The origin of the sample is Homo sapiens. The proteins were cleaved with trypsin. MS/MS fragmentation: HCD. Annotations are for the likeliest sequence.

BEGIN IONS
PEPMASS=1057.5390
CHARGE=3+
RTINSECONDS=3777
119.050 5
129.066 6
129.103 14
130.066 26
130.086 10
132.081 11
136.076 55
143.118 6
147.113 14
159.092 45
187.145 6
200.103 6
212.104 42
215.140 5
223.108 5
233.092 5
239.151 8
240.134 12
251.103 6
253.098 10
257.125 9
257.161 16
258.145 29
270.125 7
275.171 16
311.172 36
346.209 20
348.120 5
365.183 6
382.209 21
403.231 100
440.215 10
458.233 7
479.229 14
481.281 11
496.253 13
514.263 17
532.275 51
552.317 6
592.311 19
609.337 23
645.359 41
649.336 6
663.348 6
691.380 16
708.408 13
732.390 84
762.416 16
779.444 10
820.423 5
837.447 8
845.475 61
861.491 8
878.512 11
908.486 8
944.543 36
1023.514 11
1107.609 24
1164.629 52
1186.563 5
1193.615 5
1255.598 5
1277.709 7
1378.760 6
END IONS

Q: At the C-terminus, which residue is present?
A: K = lysine.

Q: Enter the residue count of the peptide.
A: Peptide length = 29 residues.

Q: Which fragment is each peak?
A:
y1: 147.113
y2: 275.171
y3: 346.209
y4: 403.231
y5: 532.275
y6: 645.359
y7: 732.390
y8: 845.475
y9: 944.543
y10: 1107.609
y11: 1164.629
y12: 1277.709
y13: 1378.760
b4: 382.209
b5: 481.281
b6: 552.317
b8: 779.444
b9: 878.512
b12: 1193.615
y1-H2O: 129.103
y1-NH3: 130.086
y2-H2O: 257.161
y2-NH3: 258.145
y5-H2O: 514.263
b4-NH3: 365.183
b7-NH3: 649.336
b8-NH3: 762.416
b9-NH3: 861.491
a2: 143.118
internal GA: 129.066
internal TL-CO: 187.145
internal AQ: 200.103
internal PN: 212.104
internal TL: 215.140
internal YS-CO: 223.108
internal YS-H2O: 233.092
internal YS: 251.103
internal GAQ: 257.125
internal VPN: 311.172
internal PNVAN: 496.253
internal PNVANL: 609.337
immonium Y: 136.076
immonium W: 159.092

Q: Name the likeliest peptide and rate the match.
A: AVPNVANLVEADYSYWTLGYVISLEGAQK
Match probability: 99%
Could also be: none in contention